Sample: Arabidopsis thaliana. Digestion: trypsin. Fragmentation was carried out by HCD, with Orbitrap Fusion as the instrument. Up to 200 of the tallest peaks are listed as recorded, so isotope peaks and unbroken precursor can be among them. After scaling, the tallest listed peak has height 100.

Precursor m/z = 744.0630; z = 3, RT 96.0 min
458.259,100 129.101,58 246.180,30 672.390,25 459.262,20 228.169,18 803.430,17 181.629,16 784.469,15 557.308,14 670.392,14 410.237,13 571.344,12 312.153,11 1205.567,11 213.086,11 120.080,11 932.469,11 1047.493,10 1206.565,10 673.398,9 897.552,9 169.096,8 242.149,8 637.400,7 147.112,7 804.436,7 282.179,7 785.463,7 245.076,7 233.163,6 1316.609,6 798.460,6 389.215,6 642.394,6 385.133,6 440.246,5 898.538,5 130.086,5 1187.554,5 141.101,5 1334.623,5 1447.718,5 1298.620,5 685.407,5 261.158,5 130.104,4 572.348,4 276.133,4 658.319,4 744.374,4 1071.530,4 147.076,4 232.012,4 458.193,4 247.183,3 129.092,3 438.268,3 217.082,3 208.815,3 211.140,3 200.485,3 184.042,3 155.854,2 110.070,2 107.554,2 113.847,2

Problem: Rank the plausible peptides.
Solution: VKPALQFIQGTDEMTIPDVK (confidence 0.99)

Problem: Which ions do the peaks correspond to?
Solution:
147.112: y1
246.180: y2
458.259: y4
571.344: y5
672.390: y6
803.430: y7
932.469: y8
1047.493: y9
1205.567: y11
228.169: b2
637.400: b6
784.469: b7
897.552: b8
129.101: y1-H2O
130.086: y1-NH3
440.246: y4-H2O
1187.554: y11-H2O
1316.609: y12-NH3
211.140: b2-NH3
141.101: internal-PA-CO
169.096: internal-PA
213.086: internal-PD
217.082: internal-TD
233.163: internal-FI-CO
242.149: internal-LQ
245.076: internal-DE
261.158: internal-FI
276.133: internal-QF
282.179: internal-PAL
312.153: internal-PDV
389.215: internal-LQF
410.237: internal-PALQ
557.308: internal-PALQF
670.392: internal-PALQFI
120.080: F immonium
130.104: y1-H2O isotope
247.183: y2 isotope
459.262: y4 isotope
572.348: y5 isotope
673.398: y6 isotope
804.436: y7 isotope
1206.565: y11 isotope